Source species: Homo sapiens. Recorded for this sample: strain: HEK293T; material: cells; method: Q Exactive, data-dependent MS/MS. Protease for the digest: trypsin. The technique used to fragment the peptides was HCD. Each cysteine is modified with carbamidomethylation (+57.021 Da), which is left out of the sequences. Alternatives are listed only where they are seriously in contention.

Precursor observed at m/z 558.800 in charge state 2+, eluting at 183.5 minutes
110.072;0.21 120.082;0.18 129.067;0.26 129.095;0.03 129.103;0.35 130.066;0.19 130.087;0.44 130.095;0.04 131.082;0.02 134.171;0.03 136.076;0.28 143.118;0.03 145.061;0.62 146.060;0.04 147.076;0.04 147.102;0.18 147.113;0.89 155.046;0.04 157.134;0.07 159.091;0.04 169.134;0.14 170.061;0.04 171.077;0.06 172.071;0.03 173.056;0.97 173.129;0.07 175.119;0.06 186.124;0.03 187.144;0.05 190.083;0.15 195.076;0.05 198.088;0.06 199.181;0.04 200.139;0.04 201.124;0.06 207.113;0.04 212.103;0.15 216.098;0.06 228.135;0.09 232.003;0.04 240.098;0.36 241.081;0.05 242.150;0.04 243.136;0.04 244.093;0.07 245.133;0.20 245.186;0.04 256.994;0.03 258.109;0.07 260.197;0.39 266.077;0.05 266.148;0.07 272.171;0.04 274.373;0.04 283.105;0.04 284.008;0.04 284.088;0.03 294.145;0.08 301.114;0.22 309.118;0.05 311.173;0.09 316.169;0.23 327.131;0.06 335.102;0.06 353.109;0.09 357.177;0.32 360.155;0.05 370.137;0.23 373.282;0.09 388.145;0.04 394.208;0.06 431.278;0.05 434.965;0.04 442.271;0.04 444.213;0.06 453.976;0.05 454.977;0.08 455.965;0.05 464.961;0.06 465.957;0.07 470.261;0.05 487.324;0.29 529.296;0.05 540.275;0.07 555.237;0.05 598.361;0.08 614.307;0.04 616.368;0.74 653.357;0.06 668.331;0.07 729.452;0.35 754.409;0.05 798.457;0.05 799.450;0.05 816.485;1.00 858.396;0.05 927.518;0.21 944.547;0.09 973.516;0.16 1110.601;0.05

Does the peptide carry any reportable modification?
Yes, it carries carbamylation on the N-terminus.

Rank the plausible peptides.
[+43.0058]-EQSLENLIK (99%)

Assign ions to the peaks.
129.103 is y1-H2O | 130.087 is y1-NH3 | 145.061 is a1 | 147.113 is y1 | 173.056 is b1 | 173.129 is int SL-CO | 198.088 is int QS-H2O | 200.139 is int NL-CO | 201.124 is int SL | 216.098 is int QS | 228.135 is int NL | 243.136 is int LE | 244.093 is int EN | 260.197 is y2 | 283.105 is b2-H2O | 284.088 is b2-NH3 | 301.114 is b2 | 357.177 is int LEN | 360.155 is a3 | 370.137 is b3-H2O | 373.282 is y3 | 388.145 is b3 | 444.213 is int SLEN | 470.261 is int LENL | 487.324 is y4 | 598.361 is y5-H2O | 616.368 is y5 | 729.452 is y6 | 799.450 is y7-NH3 | 816.485 is y7 | 927.518 is y8-NH3 | 944.547 is y8

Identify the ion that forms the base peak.
At m/z 816.485: y7, corresponding to the last 7 residues (SLENLIK), charge 1+.